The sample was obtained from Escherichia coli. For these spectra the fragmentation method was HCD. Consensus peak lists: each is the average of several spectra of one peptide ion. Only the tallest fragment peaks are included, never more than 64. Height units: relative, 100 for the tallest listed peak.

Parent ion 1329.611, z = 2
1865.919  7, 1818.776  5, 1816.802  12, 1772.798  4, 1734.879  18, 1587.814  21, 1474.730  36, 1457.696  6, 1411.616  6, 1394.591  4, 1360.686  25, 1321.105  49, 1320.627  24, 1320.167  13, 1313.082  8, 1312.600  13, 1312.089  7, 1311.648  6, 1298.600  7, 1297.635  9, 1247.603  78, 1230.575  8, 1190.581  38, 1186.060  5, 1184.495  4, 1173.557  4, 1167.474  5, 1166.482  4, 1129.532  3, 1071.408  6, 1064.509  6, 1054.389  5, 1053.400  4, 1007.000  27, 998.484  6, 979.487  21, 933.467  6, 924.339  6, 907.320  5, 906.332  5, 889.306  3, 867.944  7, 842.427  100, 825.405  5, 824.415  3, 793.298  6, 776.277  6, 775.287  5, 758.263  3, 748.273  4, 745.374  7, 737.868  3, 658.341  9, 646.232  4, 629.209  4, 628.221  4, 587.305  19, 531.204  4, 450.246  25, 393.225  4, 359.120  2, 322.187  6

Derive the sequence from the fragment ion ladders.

The neutral mass calculated from the precursor m/z 1329.611 and charge 2+ is 2657.207 Da.

The y series is read from the C-terminus and starts from water plus a proton (19.018):
y2 322.187: +303.169 = a gap that fits F + R (order open)
y3 393.225: +71.038 = A
y4 450.246: +57.021 = G
y5 587.305: +137.059 = H
y6 658.341: +71.036 = A
y7 745.374: +87.033 = S
y8 842.427: +97.053 = P
y9 979.487: +137.060 = H
y11 1190.581: +211.094 = a gap that fits N + P (order open)
y12 1247.603: +57.022 = G
y13 1360.686: +113.083 = L/I
y14 1474.730: +114.044 = N
y15 1587.814: +113.084 = L/I
y16 1734.879: +147.065 = F
y17 1865.919: +131.040 = M
Last y ion to MH+: 792.30 = a gap, not read here

b-ion series, N-terminus onward, starting at 1.007 (a proton):
b? 531.204: +530.197 = a gap, not read here
b? 646.232: +115.028 = D
b? 793.298: +147.066 = F
b? 924.339: +131.041 = M
b? 1071.408: +147.069 = F
b? 1184.495: +113.087 = L/I
b? 1411.616: +227.121 = a gap that fits A + R, or L/I + N, or Q + V (order open)
b? 1816.802: +405.186 = a gap, not read here

What the steps support is <530.197>DFMFLNLG<211.094>HPSAHGA<303.169>; they leave the rest open. Each L may be isoleucine.

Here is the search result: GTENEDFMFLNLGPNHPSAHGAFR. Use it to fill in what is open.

530.197: GTENE, 530.197 by calculation
211.094: PN, 211.096 by calculation
303.169: FR, 303.170 by calculation
Whole peptide: calculated 2657.208 Da, measured 2657.207.

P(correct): 0.99
Assigned peaks: y2 (322.19); int. NED (359.12); y3 (393.23); y4 (450.25); b5 (531.20); y5 (587.31); b6-H2O (628.22); b6-NH3 (629.21); b6 (646.23); y6 (658.34); y14^2 (737.87); y7 (745.37); b7-H2O (775.29); b7-NH3 (776.28); b7 (793.30); y8-H2O (824.42); y8-NH3 (825.41); y8 (842.43); y16^2 (867.94); b8-H2O (906.33); b8-NH3 (907.32); b8 (924.34); y17^2 (933.47); y9 (979.49); y18-NH3^2 (998.48); y18^2 (1007.00); b9-H2O (1053.40); b9-NH3 (1054.39); y19^2 (1064.51); b9 (1071.41); b10-H2O (1166.48); b10-NH3 (1167.47); y11-NH3 (1173.56); b10 (1184.50); y21^2 (1186.06); y11 (1190.58); y12-NH3 (1230.58); y12 (1247.60); precursor-NH3^2 (1321.11); y13 (1360.69); b12-NH3 (1394.59); b12 (1411.62); y14-NH3 (1457.70); y14 (1474.73); y15 (1587.81); y16 (1734.88); b16 (1816.80); y17 (1865.92)